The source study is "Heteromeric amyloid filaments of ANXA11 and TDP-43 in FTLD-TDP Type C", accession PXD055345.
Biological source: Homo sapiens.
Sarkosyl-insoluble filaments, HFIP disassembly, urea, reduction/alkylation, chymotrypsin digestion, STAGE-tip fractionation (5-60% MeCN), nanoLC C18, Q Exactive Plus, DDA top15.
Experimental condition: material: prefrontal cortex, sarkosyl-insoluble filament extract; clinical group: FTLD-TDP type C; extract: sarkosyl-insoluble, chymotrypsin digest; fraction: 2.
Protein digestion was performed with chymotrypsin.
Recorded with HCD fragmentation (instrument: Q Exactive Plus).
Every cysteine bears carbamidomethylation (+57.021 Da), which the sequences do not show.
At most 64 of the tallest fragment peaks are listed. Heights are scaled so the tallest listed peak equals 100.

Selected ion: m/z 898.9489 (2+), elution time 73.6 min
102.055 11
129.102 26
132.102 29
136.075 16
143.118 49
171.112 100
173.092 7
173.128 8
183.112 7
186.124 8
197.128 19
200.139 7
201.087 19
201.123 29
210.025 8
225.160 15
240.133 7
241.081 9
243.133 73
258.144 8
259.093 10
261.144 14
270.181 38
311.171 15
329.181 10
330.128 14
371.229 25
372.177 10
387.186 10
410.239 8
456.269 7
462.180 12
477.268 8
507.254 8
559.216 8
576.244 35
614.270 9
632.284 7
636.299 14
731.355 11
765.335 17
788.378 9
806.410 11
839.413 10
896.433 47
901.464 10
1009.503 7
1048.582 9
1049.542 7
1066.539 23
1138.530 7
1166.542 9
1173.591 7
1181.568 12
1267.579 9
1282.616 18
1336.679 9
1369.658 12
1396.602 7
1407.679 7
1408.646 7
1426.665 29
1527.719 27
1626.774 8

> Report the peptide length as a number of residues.
Number of residues: 18.

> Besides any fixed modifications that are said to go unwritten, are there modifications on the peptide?
No reportable modification.

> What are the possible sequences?
AVVTGSTDGIGKSYAEEL
Chance of being right: 99%
Runners-up: none in contention

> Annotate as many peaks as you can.
ion	m/z
immonium E	102.055
y1	132.102
immonium Y	136.075
a2	143.118
b2	171.112
internal-AE-CO	173.092
internal-VT-CO	173.128
internal-VT-H2O	183.112
internal-GK	186.124
internal-AE	201.087
internal-VT	201.123
internal-VTG-H2O	240.133
internal-EE-H2O	241.081
y2-H2O	243.133
internal-VTG	258.144
internal-EE	259.093
y2	261.144
b3	270.181
internal-AEE	330.128
b4	371.229
y3-H2O	372.177
internal-TDGI	387.186
b5-H2O	410.239
b8	731.355
b9	788.378
y7	839.413
y8	896.433
b10	901.464
y10	1066.539
y11	1181.568
y12	1282.616
b14	1336.679
y13	1369.658
y14-H2O	1408.646
y14	1426.665
y15	1527.719
y16	1626.774

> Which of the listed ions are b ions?
b2, b3, b4, b8, b9, b10 and b14.